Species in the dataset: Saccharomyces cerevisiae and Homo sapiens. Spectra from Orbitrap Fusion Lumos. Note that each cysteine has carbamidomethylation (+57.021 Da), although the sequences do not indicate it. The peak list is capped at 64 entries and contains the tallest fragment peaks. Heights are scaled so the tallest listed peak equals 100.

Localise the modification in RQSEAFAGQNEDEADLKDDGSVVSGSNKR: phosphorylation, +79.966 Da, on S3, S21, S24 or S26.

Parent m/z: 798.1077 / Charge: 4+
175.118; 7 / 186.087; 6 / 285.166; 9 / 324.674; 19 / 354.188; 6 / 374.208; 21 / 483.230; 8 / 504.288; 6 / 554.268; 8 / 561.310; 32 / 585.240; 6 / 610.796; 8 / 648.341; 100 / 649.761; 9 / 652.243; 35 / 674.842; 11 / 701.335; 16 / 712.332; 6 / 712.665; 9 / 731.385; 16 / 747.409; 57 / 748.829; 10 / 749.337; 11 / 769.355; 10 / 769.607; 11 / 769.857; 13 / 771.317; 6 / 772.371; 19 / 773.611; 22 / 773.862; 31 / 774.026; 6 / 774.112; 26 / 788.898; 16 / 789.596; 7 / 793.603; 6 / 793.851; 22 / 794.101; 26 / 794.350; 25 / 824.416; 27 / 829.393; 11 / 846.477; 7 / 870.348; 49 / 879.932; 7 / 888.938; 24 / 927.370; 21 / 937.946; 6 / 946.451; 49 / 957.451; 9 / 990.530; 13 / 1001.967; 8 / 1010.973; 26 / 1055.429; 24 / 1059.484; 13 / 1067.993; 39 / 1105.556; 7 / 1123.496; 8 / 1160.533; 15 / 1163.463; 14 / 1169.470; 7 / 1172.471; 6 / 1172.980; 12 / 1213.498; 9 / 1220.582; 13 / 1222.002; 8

Localization to S3 is in line with b7 at 870.348, y18²⁺ at 946.451 and y20²⁺ at 1067.993; localization to S21 is not. Fits S3, not S24: y6 at 648.341, y7 at 747.409 and y18²⁺ at 946.451. The fragment evidence, y6 at 648.341, y7 at 747.409 and y18²⁺ at 946.451, agrees with S3 but not with S26. Result: site S3, RQS(ph)EAFAGQNEDEADLKDDGSVVSGSNKR.

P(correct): 0.99
Annotated peaks:
175.118	y1
186.087	internal GQ
285.166	b2
324.674	y6²⁺
354.188	b3-H3PO4
374.208	y7²⁺
483.230	b4-H3PO4
504.288	y4
554.268	b5-H3PO4
561.310	y5
585.240	b10²⁺
610.796	y12²⁺
648.341	y6
649.761	b11²⁺
652.243	b5
674.842	y13²⁺
701.335	b6-H3PO4
712.332	y20³⁺
712.665	y20³⁺ isotope
731.385	y14²⁺
747.409	y7
772.371	b7-H3PO4
773.611	precursor-H3PO4⁴⁺
773.862	precursor-H3PO4⁴⁺ isotope
774.026	y22³⁺
774.112	precursor-H3PO4⁴⁺ 2nd isotope
788.898	y15²⁺
793.603	precursor-H2O⁴⁺
793.851	precursor-NH3⁴⁺
794.101	precursor-NH3⁴⁺ isotope
794.350	precursor-NH3⁴⁺ 2nd isotope
824.416	y16²⁺
829.393	b8-H3PO4
846.477	y8
870.348	b7
879.932	y17-H2O²⁺
888.938	y17²⁺
927.370	b8
937.946	y18-NH3²⁺
946.451	y18²⁺
957.451	b9-H3PO4
990.530	y10
1001.967	y19-H2O²⁺
1010.973	y19²⁺
1055.429	b9
1059.484	y20-NH3²⁺
1067.993	y20²⁺
1105.556	y11
1160.533	y22²⁺
1163.463	b21-H2O²⁺
1169.470	b10
1172.471	b21²⁺
1172.980	b21²⁺ isotope
1213.498	b22-NH3²⁺
1220.582	y12
1222.002	b22²⁺